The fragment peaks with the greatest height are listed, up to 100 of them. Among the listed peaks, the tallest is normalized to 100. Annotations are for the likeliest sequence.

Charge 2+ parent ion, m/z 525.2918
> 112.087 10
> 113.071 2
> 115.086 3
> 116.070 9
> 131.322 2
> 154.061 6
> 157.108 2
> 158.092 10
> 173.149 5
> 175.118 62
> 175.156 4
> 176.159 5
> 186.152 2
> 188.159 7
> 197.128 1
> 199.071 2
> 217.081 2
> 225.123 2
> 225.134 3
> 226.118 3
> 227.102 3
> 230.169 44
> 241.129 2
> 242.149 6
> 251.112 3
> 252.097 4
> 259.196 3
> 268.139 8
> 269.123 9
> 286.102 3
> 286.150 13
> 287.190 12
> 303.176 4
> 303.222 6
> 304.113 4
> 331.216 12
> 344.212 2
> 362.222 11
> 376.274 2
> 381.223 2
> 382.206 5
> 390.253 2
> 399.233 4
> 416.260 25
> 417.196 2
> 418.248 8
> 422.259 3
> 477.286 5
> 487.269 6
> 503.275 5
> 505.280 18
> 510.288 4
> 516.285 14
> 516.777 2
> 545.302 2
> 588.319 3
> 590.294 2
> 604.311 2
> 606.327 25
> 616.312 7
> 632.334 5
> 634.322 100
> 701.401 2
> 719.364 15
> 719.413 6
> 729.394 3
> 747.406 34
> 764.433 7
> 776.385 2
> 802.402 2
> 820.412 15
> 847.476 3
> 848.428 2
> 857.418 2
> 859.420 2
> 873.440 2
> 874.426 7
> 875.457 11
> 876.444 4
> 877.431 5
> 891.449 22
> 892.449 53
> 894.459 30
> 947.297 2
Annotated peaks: 175.118 (y1 +R) | 303.176 (y2 +Q) | 416.260 (y3 +L) | 545.302 (y4 +E) | 632.334 (y5 +S) | 719.364 (y6 +S) | 331.216 (b1 +[+229.1629]-T) | 418.248 (b2 +S) | 505.280 (b3 +S) | 634.322 (b4 +E) | 747.406 (b5 +L) | 875.457 (b6 +Q) | 157.108 (y1-H2O) | 158.092 (y1-NH3) | 286.150 (y2-NH3) | 399.233 (y3-NH3) | 487.269 (b3-H2O) | 616.312 (b4-H2O) | 729.394 (b5-H2O) | 303.222 (a1) | 390.253 (a2) | 477.286 (a3) | 606.327 (a4) | 719.413 (a5) | 516.285 (prec-H2O^2) | 516.777 (prec-NH3^2) | 199.071 (int SE-H2O) | 217.081 (int SE) | 242.149 (int LQ) | 286.102 (int SSE-H2O) | 304.113 (int SSE) | 417.196 (int SSEL) | 112.087 (imm R-NH3) | 230.169 (intact tag)
Best match: [+229.1629]-TSSELQR
How sure: 0.99
Alternative assignments: none in contention
Theoretical neutral mass: 1048.5716 Da | Share of listed intensity explained: 61% | Source protein: Uncharacterized protein (CHLRE_12g542700v5, A0A2K3D6S4) | Organism: Chlamydomonas reinhardtii

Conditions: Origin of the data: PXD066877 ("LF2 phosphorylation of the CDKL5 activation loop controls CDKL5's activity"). organism=Chlamydomonas reinhardtii. Sample details: method: TMT 6-plex, Q Exactive Plus. Peptides were produced with trypsin as the protease. The spectra were recorded with HCD fragmentation.